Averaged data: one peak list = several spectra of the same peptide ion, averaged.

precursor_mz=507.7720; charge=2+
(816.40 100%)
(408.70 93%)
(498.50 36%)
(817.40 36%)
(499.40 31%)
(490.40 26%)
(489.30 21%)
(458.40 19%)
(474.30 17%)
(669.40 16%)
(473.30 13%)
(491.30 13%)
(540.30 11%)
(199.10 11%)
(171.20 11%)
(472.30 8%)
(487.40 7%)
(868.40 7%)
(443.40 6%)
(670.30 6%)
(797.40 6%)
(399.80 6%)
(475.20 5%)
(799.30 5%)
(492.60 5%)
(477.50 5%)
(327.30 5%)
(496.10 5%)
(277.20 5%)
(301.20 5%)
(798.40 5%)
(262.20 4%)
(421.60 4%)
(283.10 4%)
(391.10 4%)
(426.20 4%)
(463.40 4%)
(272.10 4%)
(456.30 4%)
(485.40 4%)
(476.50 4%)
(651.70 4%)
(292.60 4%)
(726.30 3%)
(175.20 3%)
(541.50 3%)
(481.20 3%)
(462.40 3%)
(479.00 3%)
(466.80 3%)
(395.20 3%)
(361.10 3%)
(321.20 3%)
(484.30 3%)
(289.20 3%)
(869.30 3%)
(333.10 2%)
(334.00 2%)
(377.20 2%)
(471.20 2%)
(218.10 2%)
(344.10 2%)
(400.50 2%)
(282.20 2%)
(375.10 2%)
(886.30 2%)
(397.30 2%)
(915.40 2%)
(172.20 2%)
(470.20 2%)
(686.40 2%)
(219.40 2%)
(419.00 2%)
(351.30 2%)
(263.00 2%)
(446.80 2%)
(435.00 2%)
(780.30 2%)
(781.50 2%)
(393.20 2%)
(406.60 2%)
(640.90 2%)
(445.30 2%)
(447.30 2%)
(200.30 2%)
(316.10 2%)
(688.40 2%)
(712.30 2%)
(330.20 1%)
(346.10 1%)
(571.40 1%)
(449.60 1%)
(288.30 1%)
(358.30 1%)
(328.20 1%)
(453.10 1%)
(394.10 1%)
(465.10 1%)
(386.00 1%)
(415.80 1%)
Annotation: a2+ = 171.20, b2+ = 199.10, y2+ = 218.10, y3+ = 289.20, y7++ = 408.70, y4+ = 426.20, y8++ = 458.40, parent-H2O++ = 498.50, y5+ = 540.30, y6+ = 669.40, y6+ isotope = 670.30, b6+ = 726.30, b7+ = 797.40, y7+ = 816.40, y7+ isotope = 817.40, b8+ = 868.40, b8+ isotope = 869.30
Peptide call: VVFENHAAK
Conf.: 0.99
Elemental formula: C46H71N13O13
Calculated mass: 1013.5294 Da
Bond coverage: 8 of 8
Source protein: Dolichyl-diphosphooligosaccharide--protein glycosyltransferase subunit 1 (ost1, Q10176)
Location: 237-245
Order not fixed by the main ion series: none

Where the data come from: The material is from Schizosaccharomyces pombe. How were the ions fragmented? By CID. The fragment scans are low resolution (about ±0.5 m/z).